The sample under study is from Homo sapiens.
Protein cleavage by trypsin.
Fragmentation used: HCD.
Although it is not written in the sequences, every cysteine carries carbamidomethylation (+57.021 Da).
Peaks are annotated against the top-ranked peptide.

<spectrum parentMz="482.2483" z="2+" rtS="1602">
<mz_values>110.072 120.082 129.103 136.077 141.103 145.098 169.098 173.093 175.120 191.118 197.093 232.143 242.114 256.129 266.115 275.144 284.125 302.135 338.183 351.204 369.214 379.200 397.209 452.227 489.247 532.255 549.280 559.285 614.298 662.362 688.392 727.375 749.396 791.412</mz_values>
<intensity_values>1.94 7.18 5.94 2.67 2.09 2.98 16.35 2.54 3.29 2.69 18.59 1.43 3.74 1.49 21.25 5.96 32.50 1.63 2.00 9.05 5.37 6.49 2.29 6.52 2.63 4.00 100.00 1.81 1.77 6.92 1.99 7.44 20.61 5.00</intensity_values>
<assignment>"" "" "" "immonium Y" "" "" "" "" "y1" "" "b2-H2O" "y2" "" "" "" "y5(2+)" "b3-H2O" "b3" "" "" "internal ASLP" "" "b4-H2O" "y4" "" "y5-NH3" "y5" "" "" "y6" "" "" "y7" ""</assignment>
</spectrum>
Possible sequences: {"(ac)-TASLPGYGR": "99%"}
Molecular formula: C42H66N12O14
Matched intensity: 67%
Cleavages seen: 6 of 8
Protein match: Actin-binding LIM protein 1 (ABLIM1, O14639)
Residues: 653-661
Order not fixed by the main ion series: T1-A2, G6-Y7